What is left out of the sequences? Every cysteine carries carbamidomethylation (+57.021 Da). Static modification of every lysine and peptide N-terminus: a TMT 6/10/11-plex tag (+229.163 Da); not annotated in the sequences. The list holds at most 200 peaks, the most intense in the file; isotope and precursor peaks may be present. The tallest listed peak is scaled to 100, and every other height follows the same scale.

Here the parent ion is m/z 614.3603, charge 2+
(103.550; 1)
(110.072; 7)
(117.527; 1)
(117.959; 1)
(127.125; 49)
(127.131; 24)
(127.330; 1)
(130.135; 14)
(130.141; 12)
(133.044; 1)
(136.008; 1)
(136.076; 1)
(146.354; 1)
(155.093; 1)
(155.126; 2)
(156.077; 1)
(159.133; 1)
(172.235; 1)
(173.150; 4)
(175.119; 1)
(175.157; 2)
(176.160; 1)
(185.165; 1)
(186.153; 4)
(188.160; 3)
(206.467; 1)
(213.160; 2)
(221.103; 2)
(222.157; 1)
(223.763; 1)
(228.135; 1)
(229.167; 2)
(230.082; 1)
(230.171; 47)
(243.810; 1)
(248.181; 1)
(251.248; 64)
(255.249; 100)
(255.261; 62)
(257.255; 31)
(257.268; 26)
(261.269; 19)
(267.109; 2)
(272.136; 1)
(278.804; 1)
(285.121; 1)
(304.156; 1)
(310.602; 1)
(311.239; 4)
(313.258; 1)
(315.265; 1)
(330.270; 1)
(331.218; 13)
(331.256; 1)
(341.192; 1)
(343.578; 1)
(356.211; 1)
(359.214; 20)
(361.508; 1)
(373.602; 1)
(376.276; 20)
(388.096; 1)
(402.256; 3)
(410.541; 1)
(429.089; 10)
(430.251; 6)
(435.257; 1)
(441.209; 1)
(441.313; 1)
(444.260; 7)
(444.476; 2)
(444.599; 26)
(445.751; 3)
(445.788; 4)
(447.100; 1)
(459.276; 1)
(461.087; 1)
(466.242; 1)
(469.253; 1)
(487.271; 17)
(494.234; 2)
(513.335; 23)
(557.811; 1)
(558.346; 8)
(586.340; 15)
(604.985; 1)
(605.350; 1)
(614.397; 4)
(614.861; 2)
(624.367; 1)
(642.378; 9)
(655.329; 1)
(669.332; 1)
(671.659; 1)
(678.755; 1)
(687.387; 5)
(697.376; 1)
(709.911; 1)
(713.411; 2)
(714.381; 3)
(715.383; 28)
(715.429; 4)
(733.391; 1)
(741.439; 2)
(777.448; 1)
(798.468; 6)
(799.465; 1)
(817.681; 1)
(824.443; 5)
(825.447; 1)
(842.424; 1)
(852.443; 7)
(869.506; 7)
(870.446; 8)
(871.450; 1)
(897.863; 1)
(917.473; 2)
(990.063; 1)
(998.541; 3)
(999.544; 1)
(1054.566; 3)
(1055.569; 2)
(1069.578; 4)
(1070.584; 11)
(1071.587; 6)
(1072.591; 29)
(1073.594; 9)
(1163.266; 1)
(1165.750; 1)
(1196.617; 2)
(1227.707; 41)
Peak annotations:
m/z 376.276: y1 +K
m/z 513.335: y2 +H
m/z 642.378: y3 +E
m/z 741.439: y4 +V
m/z 798.468: y5 +G
m/z 869.506: y6 +A
m/z 435.257: y6^2+
m/z 359.214: b1 +E
m/z 430.251: b2 +A
m/z 487.271: b3 +G
m/z 586.340: b4 +V
m/z 715.383: b5 +E
m/z 852.443: b6 +H
m/z 624.367: y3-18
m/z 697.376: b5-18
m/z 331.218: a1
m/z 402.256: a2
m/z 459.276: a3
m/z 558.346: a4
m/z 687.387: a5
m/z 824.443: a6
m/z 605.350: parent-18^2+
m/z 1227.707: parent
m/z 228.135: int. AGV
m/z 110.072: imm(H)
m/z 230.171: intact tag
m/z 127.125: reporter ion
m/z 127.131: reporter ion
m/z 130.135: reporter ion
m/z 130.141: reporter ion
m/z 799.465: y5 M+1
m/z 825.447: a6 M+1
Suggested sequence: EAGVEHK (prob. 99%)
Mods: only the fixed ones
Calculated monoisotopic mass: 1226.7025 Da
Share of listed intensity explained: 43%
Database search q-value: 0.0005
Source protein: Catechol-O-methyltransferase domain containing 1 (A0A3Q2DIW1)
Protein's organism: Cyprinodon variegatus
Neutral mass: 1226.706 Da
Residues the ladder does not order: none

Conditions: Sample species: Cyprinodon variegatus. The sample: run type: fraction series; material: liver; sex: male; TMT mix: 5 ethinyl estradiol 100 ng/L pools and 5 solvent control (DMSO) pools; time: 7 days exposure. Enzyme used for proteolysis: trypsin. Instrument | LTQ Orbitrap Elite.